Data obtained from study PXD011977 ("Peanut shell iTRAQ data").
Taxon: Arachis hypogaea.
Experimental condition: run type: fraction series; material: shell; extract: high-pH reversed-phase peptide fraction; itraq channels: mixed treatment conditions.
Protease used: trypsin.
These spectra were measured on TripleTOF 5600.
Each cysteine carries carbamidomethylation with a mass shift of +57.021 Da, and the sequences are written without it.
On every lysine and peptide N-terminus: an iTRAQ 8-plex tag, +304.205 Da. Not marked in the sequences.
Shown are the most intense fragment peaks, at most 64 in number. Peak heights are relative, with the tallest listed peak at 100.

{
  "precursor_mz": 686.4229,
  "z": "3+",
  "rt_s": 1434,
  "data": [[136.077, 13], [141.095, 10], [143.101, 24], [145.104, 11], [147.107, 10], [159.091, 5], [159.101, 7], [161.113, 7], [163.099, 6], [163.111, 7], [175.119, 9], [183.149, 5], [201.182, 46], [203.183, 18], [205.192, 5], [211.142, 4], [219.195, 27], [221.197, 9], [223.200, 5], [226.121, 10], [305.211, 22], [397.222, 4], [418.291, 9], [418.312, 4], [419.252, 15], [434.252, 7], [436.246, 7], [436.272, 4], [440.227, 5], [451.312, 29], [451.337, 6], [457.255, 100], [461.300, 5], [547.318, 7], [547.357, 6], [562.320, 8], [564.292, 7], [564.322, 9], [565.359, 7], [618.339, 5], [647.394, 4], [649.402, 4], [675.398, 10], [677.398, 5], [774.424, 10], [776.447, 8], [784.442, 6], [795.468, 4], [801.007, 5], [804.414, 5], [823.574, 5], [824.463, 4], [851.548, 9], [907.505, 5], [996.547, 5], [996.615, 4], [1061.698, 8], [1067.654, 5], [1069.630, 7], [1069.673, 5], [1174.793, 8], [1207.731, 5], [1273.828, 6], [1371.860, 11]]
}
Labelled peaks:
  175.12 y(1)
  305.21 intact tag
  419.25 b(1)
  440.23 y(4)-NH3
  457.26 y(4)
  784.44 y(7)
  801.01 b(9) 2+
  823.57 a(2)
  851.55 b(2)
  1061.70 b(4)
  1174.79 b(5)
  1273.83 b(6)
Assignment: NKPILVVLDPQGR
Conf.: 90%
Modifications: only the fixed ones
Molecular formula: C79[13C]14H161N25[15N]2O24
Calculated mass: 2056.2618 Da
Precursor mass error: -7.3 ppm
Intensity explained: 30%
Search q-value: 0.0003
Measured neutral mass: 2056.247 Da
Residues whose order the peaks leave open: P3-I4, V7-D9, P10-G12